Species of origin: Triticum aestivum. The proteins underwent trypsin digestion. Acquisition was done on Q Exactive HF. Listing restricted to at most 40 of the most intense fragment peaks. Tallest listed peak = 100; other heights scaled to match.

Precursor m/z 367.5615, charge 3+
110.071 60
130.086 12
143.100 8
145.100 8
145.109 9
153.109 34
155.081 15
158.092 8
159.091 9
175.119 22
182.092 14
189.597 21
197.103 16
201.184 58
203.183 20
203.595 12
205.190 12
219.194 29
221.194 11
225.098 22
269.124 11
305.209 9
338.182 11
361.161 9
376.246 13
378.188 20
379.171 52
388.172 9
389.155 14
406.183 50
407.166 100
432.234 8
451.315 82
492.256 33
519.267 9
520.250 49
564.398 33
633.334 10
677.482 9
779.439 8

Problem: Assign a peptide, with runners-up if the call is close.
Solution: QASHLLK(itraq8)
Confidence in the match: very likely

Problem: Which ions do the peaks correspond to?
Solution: 110.071 is imm H; 182.092 is b2-18; 197.103 is SH-28 internal; 203.595 is b4-18^2+; 225.098 is SH internal; 269.124 is b3-18; 338.182 is SHL internal; 406.183 is b4-18; 407.166 is b4-17; 451.315 is y1; 519.267 is b5-18; 520.250 is b5-17; 564.398 is y2; 633.334 is b6-17; 677.482 is y3

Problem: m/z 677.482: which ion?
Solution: The ion at m/z 677.482 is y3, corresponding to the last 3 residues (LLK), charge 1+.